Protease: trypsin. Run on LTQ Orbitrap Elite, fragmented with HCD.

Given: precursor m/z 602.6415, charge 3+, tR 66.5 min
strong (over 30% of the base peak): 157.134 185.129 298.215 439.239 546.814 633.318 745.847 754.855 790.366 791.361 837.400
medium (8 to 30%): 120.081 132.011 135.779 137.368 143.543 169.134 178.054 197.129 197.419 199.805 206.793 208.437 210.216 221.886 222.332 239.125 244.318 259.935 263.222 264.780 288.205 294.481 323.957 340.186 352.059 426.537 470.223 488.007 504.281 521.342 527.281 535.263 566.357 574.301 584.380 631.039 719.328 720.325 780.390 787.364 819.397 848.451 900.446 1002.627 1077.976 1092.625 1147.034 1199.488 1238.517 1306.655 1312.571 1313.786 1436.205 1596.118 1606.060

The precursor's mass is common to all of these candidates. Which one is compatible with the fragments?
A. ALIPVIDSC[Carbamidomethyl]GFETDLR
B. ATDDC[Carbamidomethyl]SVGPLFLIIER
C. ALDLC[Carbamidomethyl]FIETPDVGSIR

A, ALIPVIDSC[Carbamidomethyl]GFETDLR. Matched b and y ions per candidate: 10 for A, 0 for B and 3 for C.

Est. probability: 99%
Peak identities:
y2+	288.205
y4+	504.281
y5+	633.318
y6+	780.390
y7+	837.400
y10+	1199.488
y11+	1312.571
y13++	754.855
b2+	185.129
b3+	298.215
y7-H2O+	819.397
y13-H2O++	745.847
a2+	157.134
immonium F	120.081